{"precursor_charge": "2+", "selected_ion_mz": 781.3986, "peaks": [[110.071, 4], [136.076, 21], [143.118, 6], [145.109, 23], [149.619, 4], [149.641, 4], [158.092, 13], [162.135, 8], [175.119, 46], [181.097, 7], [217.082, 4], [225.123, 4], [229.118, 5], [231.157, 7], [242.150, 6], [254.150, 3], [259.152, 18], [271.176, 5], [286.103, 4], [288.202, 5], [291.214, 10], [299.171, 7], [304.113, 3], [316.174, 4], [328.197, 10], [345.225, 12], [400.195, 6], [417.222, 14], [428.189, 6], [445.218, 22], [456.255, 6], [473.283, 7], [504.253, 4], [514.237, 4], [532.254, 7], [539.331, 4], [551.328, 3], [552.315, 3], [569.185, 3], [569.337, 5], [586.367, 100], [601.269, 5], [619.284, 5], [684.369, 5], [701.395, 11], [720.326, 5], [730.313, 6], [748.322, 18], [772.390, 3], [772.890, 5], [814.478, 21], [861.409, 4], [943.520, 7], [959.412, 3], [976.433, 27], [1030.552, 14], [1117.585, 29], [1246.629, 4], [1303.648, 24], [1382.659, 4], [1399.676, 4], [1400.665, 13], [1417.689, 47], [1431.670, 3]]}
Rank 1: (+144.10)-NGESSELDLQGIR
Est. probability: 0.99
Elemental formula: C61[13C]3H108N19[15N]O25 | Precursor mass error: -2.5 ppm | Intensity explained: 77%
Marked peaks:
175.12: y1
288.20: y2
345.23: y3
473.28: y4
586.37: y5
701.40: y6
814.48: y7
943.52: y8
1030.55: y9
1117.59: y10
1246.63: y11
1303.65: y12
259.15: b1
316.17: b2
445.22: b3
532.25: b4
619.28: b5
748.32: b6
861.41: b7
976.43: b8
158.09: y1-NH3
271.18: y2-NH3
328.20: y3-NH3
456.26: y4-NH3
569.34: y5-NH3
684.37: y6-NH3
428.19: b3-NH3
514.24: b4-H2O
601.27: b5-H2O
730.31: b6-H2O
959.41: b8-NH3
231.16: a1
417.22: a3
504.25: a4
720.33: a6
772.39: prec-H2O 2+
772.89: prec-NH3 2+
217.08: internal-ES
229.12: internal-LD
242.15: internal-LQ
286.10: internal-ESS-H2O
299.17: internal-LQG
304.11: internal-ESS
145.11: whole tag

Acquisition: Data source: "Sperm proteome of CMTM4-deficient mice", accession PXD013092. The sample derives from Mus musculus. Sample conditions: material: sperm; itraq mix: Cmtm4 knockout and wild type. Protease used: trypsin. The mass spectrometer used for acquisition was Q Exactive.